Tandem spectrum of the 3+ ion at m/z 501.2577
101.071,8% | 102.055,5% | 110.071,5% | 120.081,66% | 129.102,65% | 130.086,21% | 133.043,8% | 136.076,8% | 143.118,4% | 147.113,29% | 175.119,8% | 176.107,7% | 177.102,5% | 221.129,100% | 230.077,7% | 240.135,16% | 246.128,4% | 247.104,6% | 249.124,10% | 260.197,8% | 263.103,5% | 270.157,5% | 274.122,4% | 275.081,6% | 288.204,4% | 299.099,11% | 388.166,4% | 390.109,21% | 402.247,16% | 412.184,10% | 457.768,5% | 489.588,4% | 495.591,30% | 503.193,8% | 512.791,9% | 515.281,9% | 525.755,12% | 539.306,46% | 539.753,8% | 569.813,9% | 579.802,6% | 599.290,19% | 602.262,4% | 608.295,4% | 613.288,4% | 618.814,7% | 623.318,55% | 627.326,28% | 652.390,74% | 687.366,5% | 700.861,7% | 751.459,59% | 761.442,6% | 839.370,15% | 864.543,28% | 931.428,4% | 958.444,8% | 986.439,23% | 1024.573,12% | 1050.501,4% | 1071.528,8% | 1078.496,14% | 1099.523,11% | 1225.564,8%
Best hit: TFDNC[Carbamidomethyl]LVLHNIR
Chance of being right: 0.99
Other possibilities: n/a
PTMs: carbamidomethylation on C5 | Elemental formula: C65H104N20O19S | Theoretical neutral mass: 1500.7507 Da | Share of listed intensity explained: 55% | Bonds covered: 11 of 11 | Precursor neutral mass: 1500.751 Da | Stretches of unproven order: none
Ion assignments: 110.071 imm(H), 120.081 imm(F), 133.043 imm(C(cam)), 175.119 y1, 221.129 a2, 230.077 DN internal, 246.128 C[Carbamidomethyl]L-28 internal, 249.124 b2, 263.103 FD internal, 270.157 y4(2+), 274.122 C[Carbamidomethyl]L internal, 275.081 NC[Carbamidomethyl] internal, 288.204 y2, 388.166 NC[Carbamidomethyl]L internal, 390.109 DNC[Carbamidomethyl] internal, 402.247 y3, 503.193 DNC[Carbamidomethyl]L internal, 512.791 y8(2+), 539.306 y4, 569.813 y9(2+), 618.814 y10-17(2+), 627.326 y10(2+), 652.390 y5, 700.861 y11(2+), 751.459 y6, 864.543 y7, 1024.573 y8

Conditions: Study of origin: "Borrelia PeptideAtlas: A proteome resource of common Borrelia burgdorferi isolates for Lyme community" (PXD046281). The sample was prepared from Borreliella burgdorferi. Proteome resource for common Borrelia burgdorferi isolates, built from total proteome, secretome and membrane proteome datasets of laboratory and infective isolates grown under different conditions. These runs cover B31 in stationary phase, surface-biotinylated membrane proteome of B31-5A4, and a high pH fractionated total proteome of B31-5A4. Sample conditions: run type: fraction series; strain: B31-5A4; extract: total proteome, high pH reversed-phase fractionation; fraction: fraction 7.